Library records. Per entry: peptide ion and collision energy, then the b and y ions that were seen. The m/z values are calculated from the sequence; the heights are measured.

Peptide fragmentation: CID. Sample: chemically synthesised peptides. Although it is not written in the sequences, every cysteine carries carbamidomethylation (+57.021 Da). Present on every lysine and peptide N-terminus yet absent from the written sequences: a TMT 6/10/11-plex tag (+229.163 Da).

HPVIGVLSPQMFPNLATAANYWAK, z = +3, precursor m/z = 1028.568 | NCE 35
[367.229,13] "b1"
[376.276,40] "y1"
[416.766,7] "b6^2+"
[447.313,20] "y2"
[473.308,27] "b7^2+"
[563.350,7] "b3"
[565.350,13] "b9^2+"
[629.379,47] "b10^2+"
[633.392,27] "y3"
[669.374,13] "y10^2+"
[676.434,13] "b4"
[694.900,40] "b11^2+"
[733.456,20] "b5"
[768.434,60] "b12^2+"
[774.922,33] "y12^2+"
[796.456,20] "y4"
[816.960,13] "b13^2+"
[832.524,27] "b6"
[848.456,20] "y13^2+"
[873.982,27] "b14^2+"
[910.498,47] "y5"
[913.977,7] "y14^2+"
[930.524,73] "b15^2+"
[945.608,53] "b7"
[966.042,100] "b16^2+"
[978.006,13] "y15^2+"
[981.536,80] "y6"
[1032.640,20] "b8"
[1052.573,47] "y7"
[1070.048,13] "y17^2+"
[1087.603,27] "b19^2+"
[1144.625,20] "b20^2+"
[1153.620,53] "y8"
[1176.125,13] "y19^2+"
[1204.635,13] "y20^2+"
[1224.657,33] "y9"
[1226.156,33] "b21^2+"
[1257.752,20] "b10"
[1310.712,7] "y22^2+"
[1319.196,20] "b22^2+"
[1337.741,7] "y10"
[1354.715,33] "b23^2+"
[1388.792,13] "b11"
[1451.784,7] "y11"
[1535.861,33] "b12"
[1548.837,47] "y12"
[1695.906,7] "y13"

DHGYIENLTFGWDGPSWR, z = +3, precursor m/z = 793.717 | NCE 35
[301.656,1] "y5^2+"
[345.197,5] "b1"
[351.674,6] "b4^2+"
[359.169,1] "y6^2+"
[361.198,4] "y2"
[408.216,7] "b5^2+"
[448.230,2] "y3"
[452.209,2] "y7^2+"
[472.737,13] "b6^2+"
[480.720,2] "y8^2+"
[482.256,5] "b2"
[529.759,71] "b7^2+"
[539.278,5] "b3"
[545.283,26] "y4"
[554.254,10] "y9^2+"
[586.301,54] "b8^2+"
[602.305,63] "y5"
[604.778,9] "y10^2+"
[636.825,54] "b9^2+"
[661.320,5] "y11^2+"
[702.341,33] "b4"
[710.359,25] "b10^2+"
[717.331,50] "y6"
[718.341,24] "y12^2+"
[738.870,86] "b11^2+"
[782.863,6] "y13^2+"
[815.425,14] "b5"
[831.909,35] "b12^2+"
[839.405,4] "y14^2+"
[889.423,100] "b13^2+"
[903.411,39] "y7"
[917.934,56] "b14^2+"
[920.936,2] "y15^2+"
[944.468,15] "b6"
[949.447,2] "y16^2+"
[960.432,98] "y8"
[966.460,4] "b15^2+"
[1009.976,13] "b16^2+"
[1017.977,2] "y17^2+"
[1058.510,6] "b7"
[1103.016,9] "b17^2+"
[1107.501,51] "y9"
[1171.594,9] "b8"
[1208.548,39] "y10"
[1272.642,5] "b9"
[1321.632,4] "y11"
[1419.711,1] "b10"
[1435.675,3] "y12"

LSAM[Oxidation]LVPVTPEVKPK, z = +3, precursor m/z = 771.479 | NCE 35
[343.254,8] "b1"
[376.276,8] "y1"
[415.797,4] "y3^2+"
[430.286,4] "b2"
[465.331,12] "y4^2+"
[473.328,29] "y2"
[501.323,4] "b3"
[578.379,54] "y6^2+"
[628.903,25] "y7^2+"
[648.359,12] "b4"
[726.963,100] "y9^2+"
[761.443,17] "b5"
[830.586,8] "y3"
[833.039,8] "y11^2+"
[860.511,42] "b6"
[920.555,12] "b13^2+"
[1056.632,4] "b8"
[1155.750,21] "y6"
[1157.680,8] "b9"
[1256.798,4] "y7"
[1452.919,12] "y9"

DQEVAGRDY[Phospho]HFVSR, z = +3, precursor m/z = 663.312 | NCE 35
[254.648,2] "y4^2+"
[262.151,18] "y2"
[323.177,3] "y5^2+"
[345.197,27] "b1"
[361.219,13] "y3"
[444.692,5] "y6^2+"
[473.256,15] "b2"
[493.267,22] "b7^2+"
[502.205,20] "y7^2+"
[508.288,23] "y4"
[550.780,53] "b8^2+"
[580.256,11] "y8^2+"
[602.298,56] "b3"
[608.767,49] "y9^2+"
[644.285,100] "y10^2+"
[645.347,84] "y5"
[672.295,11] "b9^2+"
[693.819,40] "y11^2+"
[701.367,19] "b4"
[740.825,64] "b10^2+"
[758.341,4] "y12^2+"
[772.404,27] "b5"
[814.359,41] "b11^2+"
[822.370,6] "y13^2+"
[829.425,9] "b6"
[863.893,41] "b12^2+"
[888.376,41] "y6"
[907.409,16] "b13^2+"
[985.526,7] "b7"
[1003.403,18] "y7"
[1100.553,6] "b8"

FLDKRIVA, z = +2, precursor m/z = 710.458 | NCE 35
[377.239,6] "b1"
[408.287,70] "y5^2+"
[458.309,3] "y4"
[465.800,2] "y6^2+"
[481.807,1] "b4^2+"
[490.323,5] "b2"
[522.342,2] "y7^2+"
[559.858,17] "b5^2+"
[605.350,100] "b3"
[616.400,14] "b6^2+"
[665.934,36] "b7^2+"
[815.566,98] "y5"
[930.593,5] "y6"
[962.608,2] "b4"
[1043.677,5] "y7"

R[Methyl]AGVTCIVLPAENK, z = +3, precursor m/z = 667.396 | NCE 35
[376.276,3] "y1"
[394.229,26] "y5^2+"
[444.750,6] "b6^2+"
[450.771,10] "y6^2+"
[490.319,9] "y2"
[500.305,2] "y7^2+"
[501.292,16] "b7^2+"
[528.346,2] "b3"
[550.826,63] "b8^2+"
[607.368,100] "b9^2+"
[619.361,13] "y3"
[627.414,3] "b4"
[636.863,5] "y9^2+"
[655.894,7] "b10^2+"
[690.398,10] "y4"
[691.413,10] "b11^2+"
[728.462,1] "b5"
[755.934,11] "b12^2+"
[787.451,84] "y5"
[812.956,2] "b13^2+"
[900.535,11] "y6"
[999.604,3] "y7"
[1001.576,2] "b7"
[1100.645,9] "b8"
[1213.729,18] "b9"

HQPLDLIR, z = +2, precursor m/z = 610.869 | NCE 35
[175.119,6] "y1"
[288.203,2] "y2"
[353.216,2] "b4^2+"
[367.229,27] "b1"
[401.287,87] "y3"
[410.729,48] "b5^2+"
[467.271,22] "b6^2+"
[495.288,48] "b2"
[516.314,4] "y4"
[523.813,3] "b7^2+"
[592.340,3] "b3"
[629.398,1] "y5"
[705.424,6] "b4"
[726.451,63] "y6"
[820.451,100] "b5"
[854.509,25] "y7"
[933.536,17] "b6"
[1046.620,20] "b7"

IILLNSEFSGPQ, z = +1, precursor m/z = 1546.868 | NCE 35
[456.338,14] "b2"
[535.251,2] "y5"
[569.422,42] "b3"
[682.506,51] "b4"
[751.326,3] "y7"
[796.549,47] "b5"
[865.369,11] "y8"
[883.581,32] "b6"
[978.453,7] "y9"
[1012.624,100] "b7"
[1091.537,5] "y10"
[1159.692,85] "b8"
[1204.621,4] "y11"
[1246.724,84] "b9"
[1303.746,64] "b10"
[1400.799,12] "b11"

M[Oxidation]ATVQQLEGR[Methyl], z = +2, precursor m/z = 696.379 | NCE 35
[246.156,74] "y2"
[375.199,11] "y3"
[377.206,35] "b1"
[422.238,2] "y7^2+"
[448.243,18] "b2"
[472.762,3] "y8^2+"
[488.283,14] "y4"
[549.290,20] "b3"
[616.341,16] "y5"
[648.359,39] "b4"
[744.400,38] "y6"
[776.417,31] "b5"
[843.468,50] "y7"
[904.476,24] "b6"
[944.516,63] "y8"
[1015.553,100] "y9"
[1017.560,34] "b7"
[1146.603,86] "b8"
[1203.624,33] "b9"

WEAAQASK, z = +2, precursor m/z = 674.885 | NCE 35
[331.705,23] "y4^2+"
[376.276,88] "y1"
[416.250,38] "b1"
[463.308,35] "y2"
[534.345,38] "y3"
[545.292,69] "b2"
[616.329,50] "b3"
[662.403,19] "y4"
[687.366,23] "b4"
[733.441,38] "y5"
[804.478,100] "y6"
[815.425,35] "b5"
[886.462,23] "b6"
[933.520,54] "y7"
[973.494,35] "b7"